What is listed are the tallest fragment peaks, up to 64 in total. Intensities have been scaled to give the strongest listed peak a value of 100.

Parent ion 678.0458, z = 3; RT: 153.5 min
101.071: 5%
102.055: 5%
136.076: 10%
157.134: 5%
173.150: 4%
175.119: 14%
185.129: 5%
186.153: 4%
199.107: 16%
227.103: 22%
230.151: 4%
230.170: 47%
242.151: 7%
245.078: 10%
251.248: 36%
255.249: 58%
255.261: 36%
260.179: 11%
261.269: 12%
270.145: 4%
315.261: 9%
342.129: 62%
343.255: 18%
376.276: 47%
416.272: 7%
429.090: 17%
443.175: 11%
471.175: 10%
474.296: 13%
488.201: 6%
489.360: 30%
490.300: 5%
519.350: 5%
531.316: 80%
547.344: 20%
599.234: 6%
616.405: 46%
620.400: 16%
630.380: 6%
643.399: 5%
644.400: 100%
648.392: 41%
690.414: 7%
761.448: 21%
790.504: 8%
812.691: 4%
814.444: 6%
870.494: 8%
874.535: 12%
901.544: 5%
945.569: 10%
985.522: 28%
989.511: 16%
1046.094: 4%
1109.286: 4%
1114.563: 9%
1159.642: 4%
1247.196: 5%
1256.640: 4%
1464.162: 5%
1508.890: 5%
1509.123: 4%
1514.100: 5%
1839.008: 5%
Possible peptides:
1. [TMT6plex]-IMGIPEDEQIGMLK[TMT6plex]	99%
Elemental formula: C84[13C]8H156N18[15N]2O26S2; Theoretical neutral mass: 2031.1150 Da; Error: +0.3 ppm; Explained intensity: 52%; Taxon: Cyprinodon variegatus; Neutral mass: 2031.116 Da
Peak identities:
| m/z | ion |
|---|---|
| 644.400 | b4 |
| 531.316 | b3 |
| 342.129 | PED internal |
| 376.276 | y1 |
| 230.170 | whole tag |
| 616.405 | a4 |
| 489.360 | y2 |
| 985.522 | b7 |
| 343.255 | b1 |
| 620.400 | y3 |
| 474.296 | b2 |
| 471.175 | PEDE internal |
| 315.261 | a1 |
| 1114.563 | b8 |
| 870.494 | b6 |
| 790.504 | y5 |
| 599.234 | PEDEQ internal |
| 901.544 | y6-NH3 |
| 101.071 | imm Q |
| 102.055 | imm E |

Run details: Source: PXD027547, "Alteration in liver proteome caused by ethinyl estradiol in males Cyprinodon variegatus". The specimen is from Cyprinodon variegatus. The sample: run type: fraction series; material: liver; sex: male; TMT mix: 5 ethinyl estradiol 100 ng/L pools and 5 solvent control (DMSO) pools; time: 7 days exposure. Proteins were cut into peptides with trypsin. Run on LTQ Orbitrap Elite.